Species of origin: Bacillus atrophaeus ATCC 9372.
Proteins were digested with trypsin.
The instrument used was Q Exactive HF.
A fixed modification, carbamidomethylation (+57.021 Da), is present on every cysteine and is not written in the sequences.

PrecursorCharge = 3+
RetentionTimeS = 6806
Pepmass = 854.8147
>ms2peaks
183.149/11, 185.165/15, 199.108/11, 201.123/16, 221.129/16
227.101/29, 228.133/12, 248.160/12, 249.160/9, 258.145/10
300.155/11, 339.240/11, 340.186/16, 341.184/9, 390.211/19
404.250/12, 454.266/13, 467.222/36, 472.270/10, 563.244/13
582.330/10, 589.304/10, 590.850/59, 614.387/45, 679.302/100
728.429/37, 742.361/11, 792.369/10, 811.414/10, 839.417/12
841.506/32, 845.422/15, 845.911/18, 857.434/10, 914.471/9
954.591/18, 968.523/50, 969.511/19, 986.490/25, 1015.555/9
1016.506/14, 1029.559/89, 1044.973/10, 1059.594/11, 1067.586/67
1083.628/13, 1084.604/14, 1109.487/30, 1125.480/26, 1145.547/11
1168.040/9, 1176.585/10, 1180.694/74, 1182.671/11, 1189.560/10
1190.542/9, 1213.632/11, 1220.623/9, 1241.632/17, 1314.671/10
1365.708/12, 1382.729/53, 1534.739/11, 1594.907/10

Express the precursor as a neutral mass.
The calculation (m/z − 1.00728) × 3 returns 2561.422 Da.

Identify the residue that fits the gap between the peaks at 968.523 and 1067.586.
Observed difference: 99.063. Matching residue: valine (V). Residue mass: 99.068.

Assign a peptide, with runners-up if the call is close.
ADIFSAHLLVLSDPELLNPIKEK (very strong, 99%)

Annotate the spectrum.
258.145 y2-18, 300.155 b3, 339.240 internal PIK, 340.186 internal PEL, 404.250 y3, 582.330 y10-17^2, 590.850 b11^2, 614.387 y5, 728.429 y6, 742.361 b7, 841.506 y7, 954.591 y8, 968.523 b9, 1067.586 b10, 1083.628 y9, 1365.708 y12-17, 1382.729 b13, 1594.907 y14

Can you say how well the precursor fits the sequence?
Theoretical m/z 854.8108; mass error +4.6 ppm.

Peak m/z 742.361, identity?
m/z 742.361 is identified as b7, representing the first 7 residues (ADIFSAH), charge 1+.